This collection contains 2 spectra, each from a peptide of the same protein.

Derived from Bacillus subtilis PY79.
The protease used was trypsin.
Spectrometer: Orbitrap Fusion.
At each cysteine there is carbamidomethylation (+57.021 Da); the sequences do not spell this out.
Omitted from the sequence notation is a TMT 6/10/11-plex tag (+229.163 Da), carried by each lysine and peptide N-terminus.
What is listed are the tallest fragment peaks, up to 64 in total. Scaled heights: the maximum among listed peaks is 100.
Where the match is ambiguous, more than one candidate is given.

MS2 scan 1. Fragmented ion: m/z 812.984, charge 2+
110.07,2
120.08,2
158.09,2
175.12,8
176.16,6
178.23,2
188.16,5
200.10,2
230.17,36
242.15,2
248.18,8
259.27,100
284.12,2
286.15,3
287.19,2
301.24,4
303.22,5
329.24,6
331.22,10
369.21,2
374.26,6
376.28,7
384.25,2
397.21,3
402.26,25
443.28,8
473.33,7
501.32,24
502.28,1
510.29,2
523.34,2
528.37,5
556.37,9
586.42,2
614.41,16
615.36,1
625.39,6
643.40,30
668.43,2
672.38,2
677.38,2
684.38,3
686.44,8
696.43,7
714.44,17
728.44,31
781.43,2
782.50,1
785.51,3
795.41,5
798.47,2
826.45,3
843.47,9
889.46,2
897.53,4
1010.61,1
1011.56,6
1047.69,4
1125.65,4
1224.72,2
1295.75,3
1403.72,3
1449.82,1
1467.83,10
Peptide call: TAVLPAN[Deamidated]LIQAQR, probability 99%
Annotation: 175.12 -> y1; 502.28 -> y4; 615.36 -> y5; 728.44 -> y6; 843.47 -> y7; 1011.56 -> y9; 331.22 -> b1; 402.26 -> b2; 501.32 -> b3; 614.41 -> b4; 782.50 -> b6; 897.53 -> b7; 1010.61 -> b8; 158.09 -> y1-NH3; 286.15 -> y2-NH3; 826.45 -> y7-NH3; 384.25 -> b2-H2O; 303.22 -> a1; 374.26 -> a2; 473.33 -> a3; 586.42 -> a4; 284.12 -> internal-PAN[Deamidated]; 397.21 -> internal-LPAN[Deamidated]; 510.29 -> internal-PAN[Deamidated]LI; 230.17 -> whole tag

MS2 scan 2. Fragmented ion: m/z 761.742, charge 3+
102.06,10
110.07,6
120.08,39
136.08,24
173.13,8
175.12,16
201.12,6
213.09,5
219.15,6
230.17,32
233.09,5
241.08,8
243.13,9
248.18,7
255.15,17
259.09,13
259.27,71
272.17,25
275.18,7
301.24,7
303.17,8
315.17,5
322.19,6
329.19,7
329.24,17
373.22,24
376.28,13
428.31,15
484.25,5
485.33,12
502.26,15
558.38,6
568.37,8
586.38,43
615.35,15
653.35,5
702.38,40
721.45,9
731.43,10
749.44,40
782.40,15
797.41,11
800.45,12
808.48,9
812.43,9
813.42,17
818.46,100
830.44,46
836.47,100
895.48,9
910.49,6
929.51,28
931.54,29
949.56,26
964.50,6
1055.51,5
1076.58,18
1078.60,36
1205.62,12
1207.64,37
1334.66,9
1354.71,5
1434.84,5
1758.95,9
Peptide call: VVGTYSIEEFVQSLETPR, probability 99%
Annotation: 175.12 -> y1; 272.17 -> y2; 373.22 -> y3; 502.26 -> y4; 615.35 -> y5; 702.38 -> y6; 830.44 -> y7; 929.51 -> y8; 1076.58 -> y9; 1205.62 -> y10; 1334.66 -> y11; 329.24 -> b1; 428.31 -> b2; 485.33 -> b3; 586.38 -> b4; 749.44 -> b5; 836.47 -> b6; 949.56 -> b7; 1078.60 -> b8; 1207.64 -> b9; 1354.71 -> b10; 255.15 -> y2-NH3; 484.25 -> y4-H2O; 812.43 -> y7-H2O; 813.42 -> y7-NH3; 568.37 -> b4-H2O; 731.43 -> b5-H2O; 818.46 -> b6-H2O; 931.54 -> b7-H2O; 301.24 -> a1; 558.38 -> a4; 721.45 -> a5; 808.48 -> a6; 173.13 -> internal-SI-CO; 201.12 -> internal-SI; 241.08 -> internal-EE-H2O; 243.13 -> internal-IE; 259.09 -> internal-EE; 315.17 -> internal-VQS; 102.06 -> immonium E; 120.08 -> immonium F; 136.08 -> immonium Y; 230.17 -> whole tag

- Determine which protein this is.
  6-phosphogluconate dehydrogenase, NADP(+)-dependent, decarboxylating (gndA, P80859).

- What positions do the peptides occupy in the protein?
  VVGTYSIEEFVQSLETPR (51-68), TAVLPANLIQAQR (434-446).

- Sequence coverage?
  The protein has 469 residues and they cover 31 of them (7%).